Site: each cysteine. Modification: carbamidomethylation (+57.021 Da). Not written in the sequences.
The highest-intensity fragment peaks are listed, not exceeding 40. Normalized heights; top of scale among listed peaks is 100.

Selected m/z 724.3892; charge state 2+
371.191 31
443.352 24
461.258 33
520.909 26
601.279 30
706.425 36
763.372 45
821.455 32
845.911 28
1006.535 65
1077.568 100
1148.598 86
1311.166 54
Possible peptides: {"EAVAANADWLIFK": 0.90}
Modified residues: none
Formula: C68H102N16O19
Calculated mass: 1446.7507 Da
Share of listed intensity explained: 59%
Backbone bonds with an ion: 5 of 12
Precursor neutral mass: 1446.764 Da
Annotated peaks: 371.191 = b4 | 706.425 = y5 | 821.455 = y6 | 1006.535 = y8 | 1077.568 = y9 | 1148.598 = y10

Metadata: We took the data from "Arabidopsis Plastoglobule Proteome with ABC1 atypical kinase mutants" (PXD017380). Organism of origin: Arabidopsis thaliana. Sample conditions: strain: Col-0; time: 2.5 weeks growth; medium: soil, 16 hour photoperiod. The protease used was trypsin. Spectra were acquired on Q Exactive.